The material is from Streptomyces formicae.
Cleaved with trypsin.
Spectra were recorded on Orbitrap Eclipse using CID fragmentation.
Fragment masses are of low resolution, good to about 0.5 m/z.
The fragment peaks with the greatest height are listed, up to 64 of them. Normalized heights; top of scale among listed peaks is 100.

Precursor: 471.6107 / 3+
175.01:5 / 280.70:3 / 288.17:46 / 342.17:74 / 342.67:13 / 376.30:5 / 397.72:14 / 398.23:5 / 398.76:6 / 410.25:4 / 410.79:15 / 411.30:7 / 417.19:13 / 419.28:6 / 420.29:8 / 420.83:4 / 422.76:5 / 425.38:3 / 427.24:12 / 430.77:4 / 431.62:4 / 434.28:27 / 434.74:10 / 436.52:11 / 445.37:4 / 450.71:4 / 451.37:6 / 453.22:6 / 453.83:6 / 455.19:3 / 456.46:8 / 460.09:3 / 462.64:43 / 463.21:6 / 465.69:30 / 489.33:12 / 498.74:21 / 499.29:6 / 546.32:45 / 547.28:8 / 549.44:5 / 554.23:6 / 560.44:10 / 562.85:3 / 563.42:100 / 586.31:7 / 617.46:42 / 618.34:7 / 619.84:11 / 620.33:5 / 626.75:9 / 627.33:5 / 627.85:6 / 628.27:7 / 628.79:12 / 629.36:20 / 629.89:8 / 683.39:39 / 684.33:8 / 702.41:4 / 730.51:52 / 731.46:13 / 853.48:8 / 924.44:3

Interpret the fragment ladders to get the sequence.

The precursor is at m/z 471.6107, its charge is 3+, and its neutral mass is 1411.810 Da.

y ladder (C-terminus first), start = water + proton (19.018):
y2 288.17: +269.15 = a gap, perhaps L/I + R
y3 417.19: +129.02 = E
y4 546.32: +129.13 = E
y5 683.39: +137.07 = H
y7 853.48: +170.09 = a gap, perhaps A + V, or G + L/I
y8 924.44: +70.96 = A
Between the last y ion and the whole peptide (MH+): 488.38 = a gap, perhaps A + L/I, or P + S, after taking off the terminal +304.21

The b-ion series, read from the N-terminus, with a start of 1.007 (one proton):
b1 376.30: +375.29 = A with the terminal +304.21
b2 489.33: +113.03 = L/I
b3 560.44: +71.11 = A
b4 617.46: +57.02 = G
b5 730.51: +113.05 = L/I

Result: (+304.21)-ALAGLHEE<gap 269.15>, incomplete where a mass is shown. Read L as L or I.

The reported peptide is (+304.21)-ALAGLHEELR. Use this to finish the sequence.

LR weighs 269.185, for the gap of 269.15.
Total: 1411.811 Da calculated, 1411.810 Da from the precursor.

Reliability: near certain
Ions assigned: 288.17 [y2], 417.19 [y3], 546.32 [y4], 683.39 [y5], 342.17 [y5++], 853.48 [y7], 427.24 [y7++], 924.44 [y8], 462.64 [y8++], 376.30 [b1], 489.33 [b2], 560.44 [b3], 617.46 [b4], 730.51 [b5], 434.28 [b6++], 498.74 [b7++], 563.42 [b8++], 619.84 [b9++], 465.69 [precursor-H2O+++], 547.28 [y4 M+1], 618.34 [b4 M+1], 684.33 [y5 M+1], 731.46 [b5 M+1]